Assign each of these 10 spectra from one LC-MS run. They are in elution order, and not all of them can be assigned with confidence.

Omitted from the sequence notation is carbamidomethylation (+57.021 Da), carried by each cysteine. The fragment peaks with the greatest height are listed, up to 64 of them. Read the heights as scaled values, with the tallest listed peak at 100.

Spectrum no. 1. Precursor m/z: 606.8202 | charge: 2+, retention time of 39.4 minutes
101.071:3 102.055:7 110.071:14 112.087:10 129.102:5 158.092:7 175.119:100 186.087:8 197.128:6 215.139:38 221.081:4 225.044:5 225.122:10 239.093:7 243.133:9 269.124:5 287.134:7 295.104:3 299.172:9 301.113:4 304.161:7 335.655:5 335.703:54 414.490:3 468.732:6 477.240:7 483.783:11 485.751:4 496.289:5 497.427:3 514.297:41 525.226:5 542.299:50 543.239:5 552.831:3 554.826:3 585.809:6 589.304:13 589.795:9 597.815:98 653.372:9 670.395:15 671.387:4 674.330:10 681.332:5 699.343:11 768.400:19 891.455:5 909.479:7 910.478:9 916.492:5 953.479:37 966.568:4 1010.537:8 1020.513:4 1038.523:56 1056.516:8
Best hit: ELGQDRPIER (confidence 99%)
Mods: none
Molecular formula: C50H85N17O18
Error: -0.0 ppm
Bond coverage: 6 of 9
Matched peaks: [(175.119, "y1"), (304.161, "y2"), (514.297, "y4"), (670.395, "y5"), (335.703, "y5++"), (485.751, "y8++"), (542.299, "y9++"), (243.133, "b2"), (543.239, "b5"), (699.343, "b6"), (909.479, "b8"), (1038.523, "b9"), (158.092, "y1-NH3"), (287.134, "y2-NH3"), (496.289, "y4-H2O"), (653.372, "y5-NH3"), (768.400, "y6-NH3"), (953.479, "y8-NH3"), (477.240, "y8-NH3++"), (225.122, "b2-H2O"), (525.226, "b5-H2O"), (681.332, "b6-H2O"), (1020.513, "b9-H2O"), (102.055, "a1"), (215.139, "a2"), (597.815, "precursor-H2O++"), (186.087, "internal GQ"), (299.172, "internal LGQ"), (301.113, "internal GQD"), (101.071, "Imm-Q"), (112.087, "Imm-R-NH3")]

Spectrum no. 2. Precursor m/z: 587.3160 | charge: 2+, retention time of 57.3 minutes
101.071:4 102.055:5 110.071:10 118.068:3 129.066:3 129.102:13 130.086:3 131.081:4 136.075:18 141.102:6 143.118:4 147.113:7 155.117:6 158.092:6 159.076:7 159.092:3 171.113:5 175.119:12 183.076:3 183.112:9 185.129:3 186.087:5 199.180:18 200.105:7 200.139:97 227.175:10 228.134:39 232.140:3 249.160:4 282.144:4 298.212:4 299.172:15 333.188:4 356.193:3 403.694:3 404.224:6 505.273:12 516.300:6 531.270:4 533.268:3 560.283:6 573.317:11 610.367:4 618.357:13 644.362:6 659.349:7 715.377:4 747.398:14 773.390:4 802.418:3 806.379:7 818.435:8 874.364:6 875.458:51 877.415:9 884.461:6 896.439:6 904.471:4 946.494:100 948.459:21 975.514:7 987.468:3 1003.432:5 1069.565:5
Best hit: NIAGAELTATGR (confidence 99%)
Mods: none
Molecular formula: C48H84N16O18
Error: +2.1 ppm
Bond coverage: 10 of 11
Matched peaks: [(175.119, "y1"), (232.140, "y2"), (333.188, "y3"), (404.224, "y4"), (505.273, "y5"), (618.357, "y6"), (747.398, "y7"), (818.435, "y8"), (875.458, "y9"), (946.494, "y10"), (228.134, "b2"), (299.172, "b3"), (356.193, "b4"), (158.092, "y1-NH3"), (282.144, "b3-NH3"), (200.139, "a2"), (101.071, "internal AG-CO"), (129.066, "internal AG"), (131.081, "internal TG-CO"), (159.076, "internal TG"), (185.129, "internal IA"), (102.055, "Imm-E")]
Probably co-isolated: ILAAM[Oxidation]VEQAGR/2 at m/z 587.82, with b2 227.175, b3 298.212, y6 659.349, y7 806.379, y8 877.415, y9 948.459

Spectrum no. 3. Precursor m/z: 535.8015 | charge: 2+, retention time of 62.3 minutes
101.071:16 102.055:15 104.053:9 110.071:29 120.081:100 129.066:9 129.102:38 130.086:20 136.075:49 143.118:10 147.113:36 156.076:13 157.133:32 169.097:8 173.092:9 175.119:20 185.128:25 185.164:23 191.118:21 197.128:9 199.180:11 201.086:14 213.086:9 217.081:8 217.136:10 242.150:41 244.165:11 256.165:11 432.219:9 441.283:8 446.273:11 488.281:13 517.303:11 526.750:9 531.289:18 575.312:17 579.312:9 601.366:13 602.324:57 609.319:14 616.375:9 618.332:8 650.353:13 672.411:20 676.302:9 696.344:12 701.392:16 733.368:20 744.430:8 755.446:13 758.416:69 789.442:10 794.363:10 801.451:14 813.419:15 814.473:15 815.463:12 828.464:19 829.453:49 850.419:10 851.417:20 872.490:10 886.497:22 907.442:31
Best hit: AGLAGVAVEAGR (confidence 99%)
Mods: none
Molecular formula: C45H79N15O15
Error: +0.4 ppm
Bond coverage: 8 of 11
Matched peaks: [(175.119, "y1"), (432.219, "y4"), (531.289, "y5"), (602.324, "y6"), (701.392, "y7"), (758.416, "y8"), (829.453, "y9"), (129.066, "b2"), (242.150, "b3"), (101.071, "a2"), (102.055, "Imm-E")]

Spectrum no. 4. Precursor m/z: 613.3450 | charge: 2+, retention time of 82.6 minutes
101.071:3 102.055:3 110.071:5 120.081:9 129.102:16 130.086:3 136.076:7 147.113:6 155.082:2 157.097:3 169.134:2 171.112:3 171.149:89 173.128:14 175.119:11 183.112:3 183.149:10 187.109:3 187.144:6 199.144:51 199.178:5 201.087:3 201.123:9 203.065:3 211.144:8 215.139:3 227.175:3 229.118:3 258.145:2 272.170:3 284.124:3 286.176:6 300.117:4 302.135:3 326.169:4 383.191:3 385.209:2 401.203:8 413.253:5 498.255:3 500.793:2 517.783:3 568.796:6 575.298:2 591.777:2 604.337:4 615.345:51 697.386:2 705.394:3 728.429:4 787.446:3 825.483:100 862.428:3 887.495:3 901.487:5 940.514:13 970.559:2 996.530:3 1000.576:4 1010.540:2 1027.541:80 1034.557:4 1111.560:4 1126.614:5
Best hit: VVSDPIPELTR (confidence 99%)
Mods: none
Molecular formula: C54H92N14O18
Error: +3.3 ppm
Bond coverage: 7 of 10
Matched peaks: [(175.119, "y1"), (615.345, "y5"), (728.429, "y6"), (825.483, "y7"), (940.514, "y8"), (1027.541, "y9"), (1126.614, "y10"), (199.144, "b2"), (286.176, "b3"), (401.203, "b4"), (498.255, "b5"), (383.191, "b4-H2O"), (171.149, "a2"), (604.337, "precursor-H2O++"), (183.149, "internal PI-CO"), (187.109, "internal VS"), (187.144, "internal LT-CO"), (203.065, "internal SD"), (211.144, "internal PI"), (215.139, "internal LT"), (284.124, "internal VSD-H2O"), (300.117, "internal SDP"), (302.135, "internal VSD"), (326.169, "internal DPI"), (102.055, "Imm-E")]

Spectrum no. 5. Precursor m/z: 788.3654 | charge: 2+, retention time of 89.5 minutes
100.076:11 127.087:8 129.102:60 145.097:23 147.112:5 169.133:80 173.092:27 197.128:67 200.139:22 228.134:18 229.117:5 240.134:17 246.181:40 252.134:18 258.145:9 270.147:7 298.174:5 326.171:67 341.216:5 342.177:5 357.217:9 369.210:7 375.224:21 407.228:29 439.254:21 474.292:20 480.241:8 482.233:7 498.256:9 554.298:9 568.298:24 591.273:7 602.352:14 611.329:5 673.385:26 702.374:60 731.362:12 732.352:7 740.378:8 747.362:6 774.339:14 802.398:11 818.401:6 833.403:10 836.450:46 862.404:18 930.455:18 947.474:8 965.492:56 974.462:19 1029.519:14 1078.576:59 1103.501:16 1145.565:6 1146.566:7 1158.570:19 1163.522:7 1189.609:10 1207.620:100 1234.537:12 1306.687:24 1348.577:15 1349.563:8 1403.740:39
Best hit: NLNMESIYEYGSR (confidence 90%)
Mods: none
Molecular formula: C67H102N18O24S
Error: +8.1 ppm
Bond coverage: 6 of 12
Matched peaks: [(482.233, "y4"), (774.339, "y6"), (974.462, "y8"), (1103.501, "y9"), (1234.537, "y10"), (1348.577, "y11"), (228.134, "b2"), (342.177, "b3"), (200.139, "a2")]
Probably co-isolated: ATPVELEYAQVEKV/2 at m/z 788.42, with b2 173.092, y2 246.181, b3 270.147, b4 369.210, y3 375.224, y4 474.292, b5 498.256, y5 602.352, y6 673.385, b7 740.378, y7 836.450, y8 965.492, y9 1078.576, y10 1207.620, y11 1306.687, y12 1403.740

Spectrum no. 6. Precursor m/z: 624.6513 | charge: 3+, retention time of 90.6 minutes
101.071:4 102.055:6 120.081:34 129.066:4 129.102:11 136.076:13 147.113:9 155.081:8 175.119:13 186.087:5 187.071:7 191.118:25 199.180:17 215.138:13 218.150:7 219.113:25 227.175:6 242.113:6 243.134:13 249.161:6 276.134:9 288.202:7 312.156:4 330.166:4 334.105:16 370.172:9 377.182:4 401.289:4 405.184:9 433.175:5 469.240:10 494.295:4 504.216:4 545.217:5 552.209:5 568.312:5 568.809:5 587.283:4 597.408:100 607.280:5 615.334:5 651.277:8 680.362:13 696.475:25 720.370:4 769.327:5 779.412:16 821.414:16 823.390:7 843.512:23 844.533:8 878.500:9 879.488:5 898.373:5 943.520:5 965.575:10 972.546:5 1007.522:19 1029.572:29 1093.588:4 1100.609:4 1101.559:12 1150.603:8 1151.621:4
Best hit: ILDDGKEPEAAASEWLK (confidence 60%)
Matched peaks: [(147.113, "y1"), (1101.559, "y10"), (823.390, "y15++"), (227.175, "b2"), (129.102, "y1-H2O"), (607.280, "y11-NH3++"), (199.180, "a2"), (102.055, "Imm-E")]
Probably co-isolated: FAGEM[Oxidation]VPVIIR/2 at m/z 624.34, with y1 175.119, b2 219.113, b3 276.134, y2 288.202, y3 401.289, b5 552.209, y5 597.408, b6 651.277, y6 696.475, y7 843.512, y9 1029.572, y10 1100.609

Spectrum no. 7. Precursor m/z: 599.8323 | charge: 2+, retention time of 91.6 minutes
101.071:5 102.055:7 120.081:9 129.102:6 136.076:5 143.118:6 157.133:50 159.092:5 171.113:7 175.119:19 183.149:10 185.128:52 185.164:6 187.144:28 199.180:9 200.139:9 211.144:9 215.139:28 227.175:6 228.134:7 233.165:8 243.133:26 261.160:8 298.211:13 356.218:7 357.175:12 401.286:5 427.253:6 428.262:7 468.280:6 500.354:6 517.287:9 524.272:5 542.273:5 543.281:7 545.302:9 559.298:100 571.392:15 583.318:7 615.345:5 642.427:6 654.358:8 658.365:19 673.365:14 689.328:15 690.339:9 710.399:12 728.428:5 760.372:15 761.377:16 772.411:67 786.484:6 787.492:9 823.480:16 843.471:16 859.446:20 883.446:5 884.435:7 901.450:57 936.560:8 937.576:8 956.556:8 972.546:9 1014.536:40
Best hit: ALLENVPTWR (confidence 99%)
Mods: none
Molecular formula: C55H87N15O15
Error: -0.5 ppm
Bond coverage: 6 of 9
Matched peaks: [(175.119, "y1"), (559.298, "y4"), (658.365, "y5"), (772.411, "y6"), (901.450, "y7"), (1014.536, "y8"), (185.128, "b2"), (298.211, "b3"), (427.253, "b4"), (542.273, "y4-NH3"), (883.446, "y7-H2O"), (524.272, "b5-NH3"), (157.133, "a2"), (199.180, "internal LL-CO"), (215.139, "internal LE-CO"), (227.175, "internal LL"), (243.133, "internal LE"), (356.218, "internal LLE"), (357.175, "internal LEN"), (102.055, "Imm-E"), (159.092, "Imm-W")]
Probably co-isolated: GTLRPGQIIVAGDVWGR/3 at m/z 599.00, with b4 428.262, y4 517.287, y7 760.372, b8 823.480, y8 859.446, b9 936.560

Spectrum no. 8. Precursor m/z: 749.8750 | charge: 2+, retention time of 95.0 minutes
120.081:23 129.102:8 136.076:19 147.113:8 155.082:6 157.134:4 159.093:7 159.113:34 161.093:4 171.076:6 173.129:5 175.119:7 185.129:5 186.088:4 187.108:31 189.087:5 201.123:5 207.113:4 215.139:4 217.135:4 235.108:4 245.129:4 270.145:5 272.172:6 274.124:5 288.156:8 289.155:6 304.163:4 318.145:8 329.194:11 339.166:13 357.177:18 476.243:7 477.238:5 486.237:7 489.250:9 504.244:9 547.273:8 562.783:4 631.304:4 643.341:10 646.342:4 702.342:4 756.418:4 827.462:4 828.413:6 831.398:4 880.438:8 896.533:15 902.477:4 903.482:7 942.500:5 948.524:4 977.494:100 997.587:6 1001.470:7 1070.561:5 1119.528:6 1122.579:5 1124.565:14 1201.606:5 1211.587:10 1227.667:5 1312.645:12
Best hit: SVTSFPSFVAEAEK (confidence 99%)
Mods: none
Molecular formula: C68H103N15O23
Error: +0.2 ppm
Bond coverage: 8 of 13
Matched peaks: [(147.113, "y1"), (547.273, "y5"), (646.342, "y6"), (880.438, "y8"), (977.494, "y9"), (489.250, "y9++"), (1124.565, "y10"), (562.783, "y10++"), (1211.587, "y11"), (1312.645, "y12"), (187.108, "b2"), (288.156, "b3"), (129.102, "y1-H2O"), (270.145, "b3-H2O"), (357.177, "b4-H2O"), (504.244, "b5-H2O"), (159.113, "a2"), (161.093, "internal TS-CO"), (171.076, "internal TS-H2O"), (173.129, "internal VT-CO"), (189.087, "internal TS"), (201.123, "internal VT"), (207.113, "internal SF-CO"), (217.135, "internal FP-CO"), (235.108, "internal SF"), (245.129, "internal FP"), (120.081, "Imm-F")]

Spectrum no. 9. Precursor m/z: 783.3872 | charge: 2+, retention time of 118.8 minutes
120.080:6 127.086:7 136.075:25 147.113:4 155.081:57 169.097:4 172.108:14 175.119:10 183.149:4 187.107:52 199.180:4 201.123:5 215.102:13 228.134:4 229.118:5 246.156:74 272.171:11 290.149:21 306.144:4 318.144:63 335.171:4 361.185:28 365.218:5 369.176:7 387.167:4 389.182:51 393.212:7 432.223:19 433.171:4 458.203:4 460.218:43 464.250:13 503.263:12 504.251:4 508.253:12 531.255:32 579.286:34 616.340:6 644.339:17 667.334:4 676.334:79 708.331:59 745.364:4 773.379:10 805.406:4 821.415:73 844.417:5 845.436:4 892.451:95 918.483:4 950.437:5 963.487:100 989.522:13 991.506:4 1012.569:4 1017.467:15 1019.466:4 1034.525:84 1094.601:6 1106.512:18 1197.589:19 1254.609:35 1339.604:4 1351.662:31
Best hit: DVPGYAAALEAFDAR (confidence 99%)
Mods: none
Molecular formula: C70H104N18O23
Error: +4.9 ppm
Bond coverage: 13 of 14
Matched peaks: [(175.119, "y1"), (246.156, "y2"), (361.185, "y3"), (508.253, "y4"), (579.286, "y5"), (708.331, "y6"), (821.415, "y7"), (892.451, "y8"), (963.487, "y9"), (1034.525, "y10"), (1197.589, "y11"), (1254.609, "y12"), (1351.662, "y13"), (676.334, "y13++"), (215.102, "b2"), (369.176, "b4"), (667.334, "y13-H2O++"), (187.107, "a2"), (127.086, "internal PG-CO"), (155.081, "internal PG"), (306.144, "internal YAA"), (318.144, "internal PGY"), (389.182, "internal PGYA"), (460.218, "internal PGYAA"), (531.255, "internal PGYAAA"), (120.080, "Imm-F"), (136.075, "Imm-Y")]

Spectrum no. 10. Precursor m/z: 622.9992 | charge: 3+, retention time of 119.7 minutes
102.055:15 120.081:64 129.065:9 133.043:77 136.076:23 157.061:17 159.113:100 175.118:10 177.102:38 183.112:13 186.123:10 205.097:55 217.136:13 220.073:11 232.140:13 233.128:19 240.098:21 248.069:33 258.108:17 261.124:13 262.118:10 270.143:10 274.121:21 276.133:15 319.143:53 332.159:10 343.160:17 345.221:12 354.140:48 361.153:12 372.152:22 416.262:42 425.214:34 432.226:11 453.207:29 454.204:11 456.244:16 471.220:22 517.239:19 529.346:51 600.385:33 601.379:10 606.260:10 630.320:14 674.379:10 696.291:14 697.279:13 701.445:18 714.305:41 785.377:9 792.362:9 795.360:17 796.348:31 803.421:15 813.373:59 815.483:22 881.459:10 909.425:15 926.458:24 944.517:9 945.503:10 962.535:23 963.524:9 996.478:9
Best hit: GFAPYAGGAIFNTAIALGR (confidence 99%)
Mods: none
Molecular formula: C87H131N23O23
Error: -1.6 ppm
Bond coverage: 11 of 18
Matched peaks: [(175.118, "y1"), (232.140, "y2"), (345.221, "y3"), (416.262, "y4"), (529.346, "y5"), (600.385, "y6"), (815.483, "y8"), (962.535, "y9"), (205.097, "b2"), (276.133, "b3"), (792.362, "b9"), (944.517, "y9-H2O"), (945.503, "y9-NH3"), (177.102, "a2"), (332.159, "internal APY"), (517.239, "internal PYAGGA"), (120.081, "Imm-F"), (136.076, "Imm-Y")]

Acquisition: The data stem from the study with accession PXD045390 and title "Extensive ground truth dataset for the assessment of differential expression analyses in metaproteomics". Protein digestion was performed with trypsin. Measured on Orbitrap Exploris 480 (HCD).